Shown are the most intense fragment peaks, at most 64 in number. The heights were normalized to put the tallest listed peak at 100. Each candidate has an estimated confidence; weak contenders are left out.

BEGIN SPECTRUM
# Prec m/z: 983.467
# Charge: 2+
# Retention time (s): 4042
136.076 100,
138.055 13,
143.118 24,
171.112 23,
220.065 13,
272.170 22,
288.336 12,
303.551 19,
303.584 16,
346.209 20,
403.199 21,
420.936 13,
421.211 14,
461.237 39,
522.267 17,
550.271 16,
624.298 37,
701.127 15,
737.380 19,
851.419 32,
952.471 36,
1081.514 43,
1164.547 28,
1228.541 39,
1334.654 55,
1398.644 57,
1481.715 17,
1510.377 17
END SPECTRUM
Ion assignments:
136.076 → imm. Y
1398.644 → y12
1334.654 → y12-CH4SO
1081.514 → y9
461.237 → y4
1228.541 → y10
624.298 → y5
952.471 → y8
851.419 → y7
1164.547 → y10-CH4SO
143.118 → a2
171.112 → b2
403.199 → b4-H2O
346.209 → y3
737.380 → y6
1481.715 → y13-CH4SO
550.271 → b5-H2O
421.211 → b4
Peptide call: GIYSFGLM[Oxidation]ETNLYDQAK
How sure: secure
Monoisotopic mass: 1964.9190 Da
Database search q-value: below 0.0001
Observed mass: 1964.919 Da

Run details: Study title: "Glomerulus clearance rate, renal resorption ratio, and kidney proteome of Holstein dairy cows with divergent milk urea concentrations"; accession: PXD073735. The sample was prepared from Bos taurus. Sample details: strain: German Holstein; material: kidney cortex and medulla; medium: total mixed ration, 15% crude protein. Peptides were produced with trypsin as the protease. MS/MS acquired on Q Exactive HF.